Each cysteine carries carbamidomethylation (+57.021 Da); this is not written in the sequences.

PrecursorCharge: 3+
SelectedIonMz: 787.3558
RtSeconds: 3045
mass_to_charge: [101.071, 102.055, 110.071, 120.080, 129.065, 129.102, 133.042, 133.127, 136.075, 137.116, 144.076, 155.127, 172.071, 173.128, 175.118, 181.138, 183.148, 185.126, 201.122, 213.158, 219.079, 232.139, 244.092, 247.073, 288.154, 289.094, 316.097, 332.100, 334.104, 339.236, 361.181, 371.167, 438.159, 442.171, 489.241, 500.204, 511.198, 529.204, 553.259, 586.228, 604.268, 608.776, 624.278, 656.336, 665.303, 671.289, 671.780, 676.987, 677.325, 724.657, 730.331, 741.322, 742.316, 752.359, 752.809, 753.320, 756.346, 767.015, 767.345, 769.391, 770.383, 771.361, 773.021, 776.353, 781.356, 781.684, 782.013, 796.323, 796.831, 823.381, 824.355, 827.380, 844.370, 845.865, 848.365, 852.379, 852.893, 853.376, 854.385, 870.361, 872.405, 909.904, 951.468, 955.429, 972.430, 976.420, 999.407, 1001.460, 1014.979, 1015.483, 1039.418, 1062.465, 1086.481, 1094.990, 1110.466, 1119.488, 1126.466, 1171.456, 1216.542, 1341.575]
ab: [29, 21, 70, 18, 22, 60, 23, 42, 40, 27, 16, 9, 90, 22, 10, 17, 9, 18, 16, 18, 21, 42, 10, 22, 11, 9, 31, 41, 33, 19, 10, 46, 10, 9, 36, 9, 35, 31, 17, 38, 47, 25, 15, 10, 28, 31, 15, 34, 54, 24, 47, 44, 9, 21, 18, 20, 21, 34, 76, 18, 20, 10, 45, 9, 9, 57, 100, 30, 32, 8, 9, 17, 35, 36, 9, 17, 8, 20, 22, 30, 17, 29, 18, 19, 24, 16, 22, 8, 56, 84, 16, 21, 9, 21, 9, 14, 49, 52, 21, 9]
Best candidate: (carb)-QCPLKVSYGIGDEEHDQEGR
How sure: 99%
Mods: carbamylation on the N-terminus | Chemical formula: C97H150N30O37S | Calculated mass: 2359.0499 Da | Error: -1.8 ppm | Explained intensity: 53% | Cleavages seen: 16 of 19 | Protein's organism: Homo sapiens | Observed mass: 2359.046 Da
What each peak is:
y1 +R	175.12
y2 +G	232.14
y3 +E	361.18
y4 +Q	489.24
y5 +D	604.27
y6 +H	741.32
y6^2+	371.17
y7 +E	870.36
y8 +E	999.41
y8^2+	500.20
y10 +GD	1171.46
y10^2+	586.23
y12 +GI	1341.58
y12^2+	671.29
y13^2+ +Y	752.81
y14^2+ +S	796.32
y15^2+ +V	845.87
y16^2+ +K	909.90
y18^2+ +PL	1014.98
y18^3+	676.99
y19^2+ +C	1094.99
y19^3+	730.33
b1 +(carb)-Q	172.07
b2 +C	332.10
b6	769.39
y19-NH3^2+	1086.48
b6-NH3	752.36
a1	144.08
parent-H2O^3+	781.36
parent-NH3^3+	781.68
PLK internal	339.24
Q immonium	101.07
E immonium	102.06
H immonium	110.07
C(cam) immonium	133.04
Y immonium	136.08
y18^3+ M+1	677.33
parent-NH3^3+ M+1	782.01
y14^2+ M+1	796.83
y18^2+ M+1	1015.48

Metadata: The material is from Homo sapiens. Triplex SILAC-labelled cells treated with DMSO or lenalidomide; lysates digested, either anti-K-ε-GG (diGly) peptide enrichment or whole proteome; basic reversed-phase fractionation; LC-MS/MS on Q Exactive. Recorded for this sample: extract: whole proteome; method: triplex SILAC (light/medium/heavy), basic reversed-phase fractionation, Q Exactive; silac mix: light lenalidomide 1 uM, medium lenalidomide 10 uM, heavy DMSO; fraction: 18. Protease used: trypsin. How were the ions fragmented? By HCD.